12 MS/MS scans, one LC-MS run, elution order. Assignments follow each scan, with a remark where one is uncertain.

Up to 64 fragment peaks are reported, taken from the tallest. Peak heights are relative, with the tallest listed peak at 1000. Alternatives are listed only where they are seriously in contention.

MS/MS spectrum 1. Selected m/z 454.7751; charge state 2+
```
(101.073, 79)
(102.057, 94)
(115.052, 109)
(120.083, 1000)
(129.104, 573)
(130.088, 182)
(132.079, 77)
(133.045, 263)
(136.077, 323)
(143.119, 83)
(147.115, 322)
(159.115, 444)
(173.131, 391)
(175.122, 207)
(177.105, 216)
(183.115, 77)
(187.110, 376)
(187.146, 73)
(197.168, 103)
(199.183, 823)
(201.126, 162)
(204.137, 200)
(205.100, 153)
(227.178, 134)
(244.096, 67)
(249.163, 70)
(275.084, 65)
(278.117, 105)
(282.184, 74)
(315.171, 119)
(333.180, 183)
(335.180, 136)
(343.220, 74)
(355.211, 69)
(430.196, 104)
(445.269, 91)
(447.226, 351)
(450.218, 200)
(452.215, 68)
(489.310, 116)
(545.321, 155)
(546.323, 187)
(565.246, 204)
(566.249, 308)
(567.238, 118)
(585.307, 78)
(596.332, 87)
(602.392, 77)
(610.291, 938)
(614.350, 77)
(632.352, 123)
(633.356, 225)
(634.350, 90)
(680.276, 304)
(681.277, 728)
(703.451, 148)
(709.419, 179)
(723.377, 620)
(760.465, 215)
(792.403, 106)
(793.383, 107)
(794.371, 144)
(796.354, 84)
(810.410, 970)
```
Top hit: FGTLDKVK with an M+1 precursor
Confidence in the match: 85%
Residues the ladder does not order: D5-V7
Ion assignments: [(147.12, "y1"), (489.31, "y4"), (602.39, "y5"), (703.45, "y6"), (760.47, "y7"), (205.10, "b2"), (129.10, "y1-H2O"), (130.09, "y1-NH3"), (343.22, "y6-H2O++"), (177.11, "a2"), (445.27, "prec-H2O++"), (120.08, "imm F")]

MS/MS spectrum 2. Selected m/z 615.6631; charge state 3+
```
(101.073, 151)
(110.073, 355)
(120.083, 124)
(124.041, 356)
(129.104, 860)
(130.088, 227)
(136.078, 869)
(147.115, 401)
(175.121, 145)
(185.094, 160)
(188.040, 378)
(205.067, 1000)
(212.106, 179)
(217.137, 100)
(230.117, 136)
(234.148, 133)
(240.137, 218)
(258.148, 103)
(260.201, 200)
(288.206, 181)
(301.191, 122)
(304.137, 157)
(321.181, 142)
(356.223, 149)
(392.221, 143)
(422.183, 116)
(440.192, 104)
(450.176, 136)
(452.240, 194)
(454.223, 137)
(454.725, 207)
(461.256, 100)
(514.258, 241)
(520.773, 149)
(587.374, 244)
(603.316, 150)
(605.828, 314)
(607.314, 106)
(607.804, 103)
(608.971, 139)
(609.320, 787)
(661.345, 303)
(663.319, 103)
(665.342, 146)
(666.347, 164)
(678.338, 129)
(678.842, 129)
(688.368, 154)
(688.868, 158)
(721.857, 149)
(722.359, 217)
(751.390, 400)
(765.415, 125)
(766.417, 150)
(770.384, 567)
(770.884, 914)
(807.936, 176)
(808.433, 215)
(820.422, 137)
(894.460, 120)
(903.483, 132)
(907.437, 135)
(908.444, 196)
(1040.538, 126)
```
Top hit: QTIYQGLHHQFVASSK with an M+1 precursor
Confidence in the match: 99%
Residues the ladder does not order: Q1-T2, Y4-Q5, G6-L7, Q10-V12
Ion assignments: [(147.12, "y1"), (234.15, "y2"), (321.18, "y3"), (392.22, "y4"), (766.42, "y7"), (903.48, "y8"), (452.24, "y8++"), (1040.54, "y9"), (520.77, "y9++"), (605.83, "y11++"), (751.39, "y13++"), (807.94, "y14++"), (230.12, "b2"), (129.10, "y1-H2O"), (130.09, "y1-NH3"), (661.35, "y12-NH3++"), (212.11, "b2-H2O"), (101.07, "a1"), (609.32, "prec-H2O+++"), (240.14, "int VAS-H2O"), (258.15, "int VAS"), (110.07, "imm H"), (120.08, "imm F"), (136.08, "imm Y"), (808.43, "y14++ 13C")]

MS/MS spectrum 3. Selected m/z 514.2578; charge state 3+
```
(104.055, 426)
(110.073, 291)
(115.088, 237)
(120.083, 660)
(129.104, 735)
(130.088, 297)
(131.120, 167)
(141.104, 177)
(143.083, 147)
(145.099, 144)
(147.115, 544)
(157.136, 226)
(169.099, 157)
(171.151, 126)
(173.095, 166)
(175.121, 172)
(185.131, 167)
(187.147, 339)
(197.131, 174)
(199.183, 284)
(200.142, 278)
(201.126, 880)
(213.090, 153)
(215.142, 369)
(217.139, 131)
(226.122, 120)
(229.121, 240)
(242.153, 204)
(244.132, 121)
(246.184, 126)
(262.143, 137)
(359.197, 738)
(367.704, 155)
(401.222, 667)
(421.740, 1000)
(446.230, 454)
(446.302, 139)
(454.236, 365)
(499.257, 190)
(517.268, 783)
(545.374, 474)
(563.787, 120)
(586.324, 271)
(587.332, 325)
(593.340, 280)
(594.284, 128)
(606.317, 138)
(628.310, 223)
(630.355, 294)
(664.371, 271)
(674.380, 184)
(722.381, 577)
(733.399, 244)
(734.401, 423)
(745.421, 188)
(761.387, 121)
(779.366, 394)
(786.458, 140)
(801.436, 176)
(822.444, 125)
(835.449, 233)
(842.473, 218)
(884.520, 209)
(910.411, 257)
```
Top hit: ATDKTFDMLASPDK with an M+1 precursor
Confidence in the match: 99%
Residues the ladder does not order: A1-T2, D3-T5, F6-D7, L9-A10
Ion assignments: [(147.12, "y1"), (262.14, "y2"), (359.20, "y3"), (446.23, "y4"), (630.36, "y6"), (173.10, "b2"), (517.27, "b5"), (779.37, "b7"), (910.41, "b8"), (129.10, "y1-H2O"), (130.09, "y1-NH3"), (244.13, "y2-H2O"), (499.26, "b5-H2O"), (145.10, "a2"), (104.06, "imm M"), (120.08, "imm F")]

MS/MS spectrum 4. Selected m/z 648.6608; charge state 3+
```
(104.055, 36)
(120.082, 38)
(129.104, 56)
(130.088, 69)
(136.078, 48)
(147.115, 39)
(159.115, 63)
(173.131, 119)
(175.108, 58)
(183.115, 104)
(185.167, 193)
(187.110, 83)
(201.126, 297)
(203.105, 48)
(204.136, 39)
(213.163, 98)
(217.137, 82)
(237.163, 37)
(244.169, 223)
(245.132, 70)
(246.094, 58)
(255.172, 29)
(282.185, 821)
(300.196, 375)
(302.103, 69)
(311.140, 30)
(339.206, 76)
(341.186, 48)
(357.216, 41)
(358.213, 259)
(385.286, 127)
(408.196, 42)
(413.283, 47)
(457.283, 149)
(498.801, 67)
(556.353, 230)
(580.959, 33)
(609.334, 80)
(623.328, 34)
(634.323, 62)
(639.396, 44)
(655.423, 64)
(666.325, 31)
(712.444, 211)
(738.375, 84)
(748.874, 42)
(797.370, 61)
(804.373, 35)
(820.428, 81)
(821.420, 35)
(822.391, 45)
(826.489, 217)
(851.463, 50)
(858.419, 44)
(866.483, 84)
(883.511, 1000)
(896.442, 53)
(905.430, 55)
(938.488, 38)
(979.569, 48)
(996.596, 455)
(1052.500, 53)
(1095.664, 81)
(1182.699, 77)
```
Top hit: TTPFYIEDGVSVSDEKR with an M+1 precursor
Confidence in the match: 65%
Alternative assignments: LSVIANFSDTDYEANGVK with an M+1 precursor [5%]
The evidence is split between these peptides.
Ion assignments (first sequence): [(634.32, "y5"), (820.43, "y7"), (748.87, "y13++"), (580.96, "y15+++"), (203.11, "b2"), (175.11, "a2"), (120.08, "imm F"), (136.08, "imm Y")]

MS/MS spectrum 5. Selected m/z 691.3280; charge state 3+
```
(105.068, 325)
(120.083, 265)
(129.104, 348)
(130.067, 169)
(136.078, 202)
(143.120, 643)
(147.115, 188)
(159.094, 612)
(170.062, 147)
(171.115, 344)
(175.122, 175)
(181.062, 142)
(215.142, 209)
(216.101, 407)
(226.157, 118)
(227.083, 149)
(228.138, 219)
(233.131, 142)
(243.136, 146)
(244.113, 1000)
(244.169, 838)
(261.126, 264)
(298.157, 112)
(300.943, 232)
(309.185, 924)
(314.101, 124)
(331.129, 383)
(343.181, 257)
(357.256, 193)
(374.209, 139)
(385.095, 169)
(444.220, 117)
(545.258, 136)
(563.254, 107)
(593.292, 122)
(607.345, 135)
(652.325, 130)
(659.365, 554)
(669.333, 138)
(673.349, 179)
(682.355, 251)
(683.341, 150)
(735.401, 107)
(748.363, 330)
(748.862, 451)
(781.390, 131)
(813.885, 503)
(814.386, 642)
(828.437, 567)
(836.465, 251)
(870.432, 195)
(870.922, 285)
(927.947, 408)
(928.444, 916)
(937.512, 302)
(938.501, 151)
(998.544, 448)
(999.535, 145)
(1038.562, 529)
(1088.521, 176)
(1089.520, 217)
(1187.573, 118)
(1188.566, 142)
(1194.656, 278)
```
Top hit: SQDLMMELNC[+57.0215]SESTIRR with an M+2 precursor
Confidence in the match: 70%
Alternative assignments: SQDLMMELN[+0.9840]C[+57.0215]SESTIRR with an M+1 precursor [20%]
The 1 Da shift has two readings: isotope or deamidation.
Ion assignments (first sequence): [(175.12, "y1"), (748.36, "y12++"), (813.89, "y13++"), (870.43, "y14++"), (927.95, "y15++"), (216.10, "b2"), (331.13, "b3"), (444.22, "b4"), (314.10, "b3-NH3"), (748.86, "y12++ 13C"), (814.39, "y13++ 13C"), (928.44, "y15++ 13C")]

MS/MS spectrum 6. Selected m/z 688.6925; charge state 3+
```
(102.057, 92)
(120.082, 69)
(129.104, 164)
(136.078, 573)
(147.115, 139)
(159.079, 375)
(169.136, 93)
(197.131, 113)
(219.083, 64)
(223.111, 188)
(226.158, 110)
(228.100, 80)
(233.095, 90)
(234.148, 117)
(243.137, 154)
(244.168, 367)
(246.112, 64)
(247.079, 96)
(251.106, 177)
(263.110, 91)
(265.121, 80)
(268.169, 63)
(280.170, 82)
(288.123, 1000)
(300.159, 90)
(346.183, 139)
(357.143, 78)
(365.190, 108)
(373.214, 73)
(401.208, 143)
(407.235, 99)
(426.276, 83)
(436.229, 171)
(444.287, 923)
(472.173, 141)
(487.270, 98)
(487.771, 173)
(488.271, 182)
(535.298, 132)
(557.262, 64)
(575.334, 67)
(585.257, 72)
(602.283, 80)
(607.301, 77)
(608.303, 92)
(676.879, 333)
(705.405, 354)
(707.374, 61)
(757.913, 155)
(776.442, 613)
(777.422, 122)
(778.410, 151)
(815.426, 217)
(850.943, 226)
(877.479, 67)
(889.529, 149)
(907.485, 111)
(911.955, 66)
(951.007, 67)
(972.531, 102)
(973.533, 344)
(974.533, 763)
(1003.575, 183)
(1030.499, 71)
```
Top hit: YSLADGSW[+15.9949]IAIRPSGTEPK
Confidence in the match: 60%
Ion assignments: [(147.12, "y1"), (244.17, "y2"), (373.21, "y3"), (757.91, "y14++"), (815.43, "y15++"), (850.94, "y16++"), (907.49, "y17++"), (951.01, "y18++"), (251.11, "b2"), (129.10, "y1-H2O"), (226.16, "y2-H2O"), (676.88, "y12-H2O++"), (233.10, "b2-H2O"), (346.18, "b3-H2O"), (223.11, "a2"), (228.10, "int SGT-H2O"), (246.11, "int SGT"), (288.12, "int GTE"), (300.16, "int LAD"), (102.06, "imm E"), (136.08, "imm Y")]

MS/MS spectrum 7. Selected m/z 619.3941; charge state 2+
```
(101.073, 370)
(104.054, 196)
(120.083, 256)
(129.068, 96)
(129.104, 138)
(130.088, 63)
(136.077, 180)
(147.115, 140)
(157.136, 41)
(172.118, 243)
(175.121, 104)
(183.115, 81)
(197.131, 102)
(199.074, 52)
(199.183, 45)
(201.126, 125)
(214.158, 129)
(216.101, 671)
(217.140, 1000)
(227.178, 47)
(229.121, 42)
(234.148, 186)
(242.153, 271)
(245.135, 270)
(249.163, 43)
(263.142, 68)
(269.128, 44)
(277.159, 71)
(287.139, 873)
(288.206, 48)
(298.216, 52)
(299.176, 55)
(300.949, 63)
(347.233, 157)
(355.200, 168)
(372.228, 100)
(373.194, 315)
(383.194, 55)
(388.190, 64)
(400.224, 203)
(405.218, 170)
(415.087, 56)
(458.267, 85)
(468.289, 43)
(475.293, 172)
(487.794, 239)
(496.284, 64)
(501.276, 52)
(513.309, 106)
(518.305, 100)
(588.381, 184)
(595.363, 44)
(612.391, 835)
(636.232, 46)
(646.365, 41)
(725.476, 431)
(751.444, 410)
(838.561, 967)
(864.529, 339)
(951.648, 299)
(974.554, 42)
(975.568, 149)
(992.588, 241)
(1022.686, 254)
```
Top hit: TNAILLPQVIR
Confidence in the match: 75%
Ion assignments: [(175.12, "y1"), (288.21, "y2"), (612.39, "y5"), (725.48, "y6"), (838.56, "y7"), (951.65, "y8"), (1022.69, "y9"), (216.10, "b2"), (287.14, "b3"), (400.22, "b4"), (513.31, "b5"), (595.36, "y5-NH3"), (199.07, "b2-NH3"), (269.13, "b3-H2O"), (383.19, "b4-NH3"), (496.28, "b5-NH3"), (372.23, "a4"), (199.18, "int IL-CO"), (227.18, "int IL"), (298.22, "int AIL"), (299.18, "int NAI"), (101.07, "imm Q")]

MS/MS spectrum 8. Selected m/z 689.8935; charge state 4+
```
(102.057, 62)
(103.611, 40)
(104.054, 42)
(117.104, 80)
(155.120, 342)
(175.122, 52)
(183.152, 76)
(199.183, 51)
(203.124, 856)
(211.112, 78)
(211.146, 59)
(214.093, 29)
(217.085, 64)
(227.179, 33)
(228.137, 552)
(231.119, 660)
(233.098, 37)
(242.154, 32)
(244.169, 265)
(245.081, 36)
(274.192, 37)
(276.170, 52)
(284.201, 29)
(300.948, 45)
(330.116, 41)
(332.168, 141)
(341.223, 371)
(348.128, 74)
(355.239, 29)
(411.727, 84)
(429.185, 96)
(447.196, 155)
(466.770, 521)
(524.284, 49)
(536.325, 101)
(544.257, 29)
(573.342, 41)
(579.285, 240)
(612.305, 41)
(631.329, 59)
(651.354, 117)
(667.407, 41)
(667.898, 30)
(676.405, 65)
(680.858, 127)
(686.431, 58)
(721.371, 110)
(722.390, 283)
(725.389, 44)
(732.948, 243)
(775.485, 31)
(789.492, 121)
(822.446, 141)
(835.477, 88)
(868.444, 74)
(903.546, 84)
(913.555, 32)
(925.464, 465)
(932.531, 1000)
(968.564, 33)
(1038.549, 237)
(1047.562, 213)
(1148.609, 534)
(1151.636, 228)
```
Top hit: LGIAQAIIHHPSLLILDEPLN[-17.0265]GVDPK
Confidence in the match: 35%
Ion assignments: [(244.17, "y2"), (612.31, "y6"), (725.39, "y7"), (822.45, "y8"), (411.73, "y8++"), (284.20, "b3"), (355.24, "b4"), (676.41, "b13++"), (732.95, "b14++"), (789.49, "b15++"), (903.55, "b17++"), (536.33, "b6-H2O"), (667.90, "b13-NH3++"), (102.06, "imm E")]

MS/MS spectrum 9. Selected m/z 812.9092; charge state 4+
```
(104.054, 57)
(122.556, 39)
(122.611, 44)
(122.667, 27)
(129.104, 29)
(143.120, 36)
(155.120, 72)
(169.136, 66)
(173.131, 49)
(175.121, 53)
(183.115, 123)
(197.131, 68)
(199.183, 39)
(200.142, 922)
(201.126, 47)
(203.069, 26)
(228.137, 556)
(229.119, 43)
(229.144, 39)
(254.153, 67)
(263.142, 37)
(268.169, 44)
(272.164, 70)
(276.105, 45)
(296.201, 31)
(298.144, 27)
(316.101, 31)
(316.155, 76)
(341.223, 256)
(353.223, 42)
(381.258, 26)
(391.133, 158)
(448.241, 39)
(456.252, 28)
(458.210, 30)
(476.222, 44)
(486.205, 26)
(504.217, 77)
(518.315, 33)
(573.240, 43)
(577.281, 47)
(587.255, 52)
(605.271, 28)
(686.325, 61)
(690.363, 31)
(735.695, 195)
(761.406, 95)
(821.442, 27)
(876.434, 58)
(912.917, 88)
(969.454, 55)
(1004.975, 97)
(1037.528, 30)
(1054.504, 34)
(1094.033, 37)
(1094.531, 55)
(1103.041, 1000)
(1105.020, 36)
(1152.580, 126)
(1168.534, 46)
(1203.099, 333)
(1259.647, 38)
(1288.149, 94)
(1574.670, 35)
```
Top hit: NLIDSMGITVPVALHLD[-18.0106]HGDYEDALEC[+57.0215]IR
Confidence in the match: 40%
Alternative assignments: NLIDSMGITVPVALHLDHGD[-18.0106]YEDALEC[+57.0215]IR [40%]
Positional isomers that this scan does not fully resolve.
Ion assignments (first sequence): [(175.12, "y1"), (448.24, "y3"), (577.28, "y4"), (690.36, "y5"), (761.41, "y6"), (876.43, "y7"), (1168.53, "y9"), (1574.67, "y13"), (912.92, "y15++"), (969.45, "y16++"), (1004.98, "y17++"), (1054.50, "y18++"), (1103.04, "y19++"), (735.70, "y19+++"), (1152.58, "y20++"), (1203.10, "y21++"), (1259.65, "y22++"), (1288.15, "y23++"), (228.14, "b2"), (341.22, "b3"), (456.25, "b4"), (1094.03, "y19-H2O++"), (1094.53, "y19-NH3++"), (200.14, "a2"), (169.14, "int VP-CO"), (173.13, "int TV-CO"), (183.12, "int TV-H2O"), (197.13, "int VP"), (201.13, "int TV"), (203.07, "int DS"), (254.15, "int GIT-H2O"), (268.17, "int PVA"), (272.16, "int GIT"), (276.11, "int SMG"), (296.20, "int VPV"), (298.14, "int IDS-H2O"), (316.16, "int IDS"), (391.13, "int DSMG"), (518.32, "int PVALH"), (104.05, "imm M")]

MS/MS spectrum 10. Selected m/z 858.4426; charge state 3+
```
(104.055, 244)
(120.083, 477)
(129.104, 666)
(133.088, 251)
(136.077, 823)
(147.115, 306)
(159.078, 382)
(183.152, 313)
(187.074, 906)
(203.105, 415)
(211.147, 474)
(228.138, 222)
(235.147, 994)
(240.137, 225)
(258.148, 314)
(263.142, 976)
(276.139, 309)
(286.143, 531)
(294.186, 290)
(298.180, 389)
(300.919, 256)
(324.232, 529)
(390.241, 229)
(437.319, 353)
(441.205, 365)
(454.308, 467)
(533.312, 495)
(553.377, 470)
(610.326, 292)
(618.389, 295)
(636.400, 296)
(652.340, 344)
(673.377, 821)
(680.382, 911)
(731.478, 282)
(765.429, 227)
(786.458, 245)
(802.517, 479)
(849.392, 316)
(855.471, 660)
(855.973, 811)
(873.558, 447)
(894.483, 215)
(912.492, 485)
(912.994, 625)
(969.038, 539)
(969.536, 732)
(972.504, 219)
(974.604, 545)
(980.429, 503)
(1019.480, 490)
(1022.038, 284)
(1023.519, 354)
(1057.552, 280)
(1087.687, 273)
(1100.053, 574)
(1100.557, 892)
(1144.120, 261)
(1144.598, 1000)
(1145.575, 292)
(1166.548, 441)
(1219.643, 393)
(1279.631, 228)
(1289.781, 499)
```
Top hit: DAVSSAVN[+0.9840]QTPDKFAYLIFDSGVK
Confidence in the match: 70%
Alternative assignments: DAVSSAVNQ[+0.9840]TPDKFAYLIFDSGVK [10%]
Positional isomers that this scan does not fully resolve.
Ion assignments (first sequence): [(147.12, "y1"), (390.24, "y4"), (652.34, "y6"), (765.43, "y7"), (972.50, "y17++"), (1022.04, "y18++"), (1057.55, "y19++"), (1144.60, "y21++"), (187.07, "b2"), (286.14, "b3"), (129.10, "y1-H2O"), (159.08, "a2"), (258.15, "a3"), (120.08, "imm F"), (136.08, "imm Y")]

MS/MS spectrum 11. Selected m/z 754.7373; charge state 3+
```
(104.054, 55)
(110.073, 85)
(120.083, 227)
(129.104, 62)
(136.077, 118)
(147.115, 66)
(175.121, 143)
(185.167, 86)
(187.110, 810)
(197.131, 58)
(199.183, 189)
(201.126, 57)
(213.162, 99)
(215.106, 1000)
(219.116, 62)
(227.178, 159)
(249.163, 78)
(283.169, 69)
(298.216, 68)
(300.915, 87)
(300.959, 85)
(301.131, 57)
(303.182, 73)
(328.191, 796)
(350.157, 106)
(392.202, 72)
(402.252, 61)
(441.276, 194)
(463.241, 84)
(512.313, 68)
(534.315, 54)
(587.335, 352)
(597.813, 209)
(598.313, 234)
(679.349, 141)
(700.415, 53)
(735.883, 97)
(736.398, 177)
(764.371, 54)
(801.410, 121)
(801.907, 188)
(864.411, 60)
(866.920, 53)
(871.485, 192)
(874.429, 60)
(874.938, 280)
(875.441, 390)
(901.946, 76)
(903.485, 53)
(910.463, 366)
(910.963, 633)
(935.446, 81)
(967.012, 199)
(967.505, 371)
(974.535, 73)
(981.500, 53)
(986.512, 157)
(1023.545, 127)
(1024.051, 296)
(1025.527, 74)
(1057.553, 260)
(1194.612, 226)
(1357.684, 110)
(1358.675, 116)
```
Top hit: DVLLAFMLYHADGNIGQVQR with an M+2 precursor
Confidence in the match: 99%
Residues the ladder does not order: D1-V2, G13-N14, G16-Q17
Ion assignments: [(175.12, "y1"), (303.18, "y2"), (402.25, "y3"), (587.34, "y5"), (700.42, "y6"), (871.49, "y8"), (986.51, "y9"), (1057.55, "y10"), (1194.61, "y11"), (597.81, "y11++"), (1357.68, "y12"), (679.35, "y12++"), (735.88, "y13++"), (801.41, "y14++"), (874.94, "y15++"), (910.46, "y16++"), (967.01, "y17++"), (1023.55, "y18++"), (215.11, "b2"), (328.19, "b3"), (441.28, "b4"), (512.31, "b5"), (901.95, "y16-NH3++"), (187.11, "a2"), (185.17, "int VL-CO"), (199.18, "int LL-CO"), (213.16, "int VL"), (219.12, "int AF"), (227.18, "int LL"), (298.22, "int LLA"), (301.13, "int YH"), (350.16, "int AFM"), (392.20, "int FML"), (463.24, "int LAFM"), (104.05, "imm M"), (110.07, "imm H"), (120.08, "imm F"), (136.08, "imm Y"), (598.31, "y11++ 13C"), (801.91, "y14++ 13C"), (875.44, "y15++ 13C"), (910.96, "y16++ 13C"), (967.51, "y17++ 13C"), (1024.05, "y18++ 13C")]

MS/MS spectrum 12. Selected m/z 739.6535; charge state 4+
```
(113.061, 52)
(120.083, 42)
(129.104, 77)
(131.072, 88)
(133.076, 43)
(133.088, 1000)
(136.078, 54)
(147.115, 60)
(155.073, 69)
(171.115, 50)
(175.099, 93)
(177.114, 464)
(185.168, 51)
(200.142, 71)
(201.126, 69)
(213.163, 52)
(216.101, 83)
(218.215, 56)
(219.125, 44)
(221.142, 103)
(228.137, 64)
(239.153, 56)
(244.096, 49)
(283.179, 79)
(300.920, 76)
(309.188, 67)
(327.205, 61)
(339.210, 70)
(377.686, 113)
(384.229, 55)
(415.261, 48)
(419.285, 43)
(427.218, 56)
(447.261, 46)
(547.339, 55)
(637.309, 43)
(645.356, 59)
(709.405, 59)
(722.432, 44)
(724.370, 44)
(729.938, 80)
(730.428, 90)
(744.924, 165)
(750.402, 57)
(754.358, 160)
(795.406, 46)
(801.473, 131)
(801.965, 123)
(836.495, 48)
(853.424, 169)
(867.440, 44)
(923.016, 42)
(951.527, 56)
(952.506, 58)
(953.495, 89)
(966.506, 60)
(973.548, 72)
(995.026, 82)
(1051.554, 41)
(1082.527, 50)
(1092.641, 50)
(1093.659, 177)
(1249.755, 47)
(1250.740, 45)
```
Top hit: VPAGHYEVLSGN[+0.9840]QIASLMLHYLLTAQK with an M+1 precursor
Confidence in the match: 70%
Alternative assignments: VPAGHYEVLSGNQ[+0.9840]IASLMLHYLLTAQK with an M+1 precursor [20%]
Ion assignments (first sequence): [(147.12, "y1"), (447.26, "y4"), (836.50, "y7"), (973.55, "y8"), (709.41, "y12++"), (744.92, "y13++"), (801.47, "y14++"), (923.02, "y16++"), (951.53, "y17++"), (995.03, "y18++"), (1051.55, "y19++"), (952.51, "y26+++"), (754.36, "b7"), (377.69, "b7++"), (853.42, "b8"), (427.22, "b8++"), (966.51, "b9"), (129.10, "y1-H2O"), (136.08, "imm Y")]

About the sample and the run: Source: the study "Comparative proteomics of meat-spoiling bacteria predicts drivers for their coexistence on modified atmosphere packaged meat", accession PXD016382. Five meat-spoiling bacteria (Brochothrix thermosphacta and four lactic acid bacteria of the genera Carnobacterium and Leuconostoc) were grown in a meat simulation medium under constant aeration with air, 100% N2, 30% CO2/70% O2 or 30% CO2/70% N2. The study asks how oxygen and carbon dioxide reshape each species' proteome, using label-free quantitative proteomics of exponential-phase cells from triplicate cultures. Conditions of this sample: material: bacterial cells; medium: meat simulation medium; time: exponential growth phase. Proteins were digested with trypsin. Fragmentation by HCD; spectra measured on Q Exactive HF-X.